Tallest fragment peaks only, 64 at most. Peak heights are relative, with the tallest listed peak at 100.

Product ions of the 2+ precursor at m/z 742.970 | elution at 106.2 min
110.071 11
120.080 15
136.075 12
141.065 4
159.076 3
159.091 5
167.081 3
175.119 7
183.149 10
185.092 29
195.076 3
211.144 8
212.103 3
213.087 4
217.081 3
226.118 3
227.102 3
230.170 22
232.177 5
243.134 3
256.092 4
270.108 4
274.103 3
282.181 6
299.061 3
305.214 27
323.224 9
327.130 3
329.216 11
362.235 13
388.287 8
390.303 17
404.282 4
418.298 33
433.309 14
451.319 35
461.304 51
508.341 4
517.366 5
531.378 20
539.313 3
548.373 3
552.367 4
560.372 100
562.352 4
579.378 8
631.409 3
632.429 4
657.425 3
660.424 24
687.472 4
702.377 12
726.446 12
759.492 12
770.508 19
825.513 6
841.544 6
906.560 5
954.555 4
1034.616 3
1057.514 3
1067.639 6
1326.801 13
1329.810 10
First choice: (+304.21)-ILEVFQK(+304.21)
Confidence: confident
Modifications: a TMTpro tag on the N-terminus and a TMTpro tag on K7 | Elemental formula: C58[13C]14H119N11[15N]4O17 | Share of listed intensity explained: 35% | Bond coverage: 6 of 6 | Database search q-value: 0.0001 | Protein match: FAT atypical cadherin 1 (Fat1, A0A1L1SQU7) | Position in protein: 3755-3761 | Organism: Mus musculus | Precursor neutral mass: 1483.925 Da
Peaks accounted for: 120.08 [Imm-F] | 305.21 [cleaved tag] | 390.30 [a(1)] | 418.30 [b(1)] | 433.31 [y(1)-H2O] | 451.32 [y(1)] | 531.38 [b(2)] | 562.35 [y(2)-NH3] | 579.38 [y(2)] | 632.43 [a(3)] | 660.42 [b(3)] | 726.45 [y(3)] | 759.49 [b(4)] | 825.51 [y(4)] | 906.56 [b(5)] | 954.56 [y(5)] | 1034.62 [b(6)] | 1067.64 [y(6)]

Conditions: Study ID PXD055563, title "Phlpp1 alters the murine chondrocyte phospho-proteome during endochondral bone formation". The sample material stems from Mus musculus. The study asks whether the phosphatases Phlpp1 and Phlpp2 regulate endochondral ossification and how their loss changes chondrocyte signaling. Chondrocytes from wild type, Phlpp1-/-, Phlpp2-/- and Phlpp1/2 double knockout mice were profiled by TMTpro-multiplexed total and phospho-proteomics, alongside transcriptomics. Sample conditions: material: chondrocytes; extract: total protein (unenriched); fraction: 11. Digestion enzyme: trypsin. Instrument for these spectra: Orbitrap Fusion Lumos.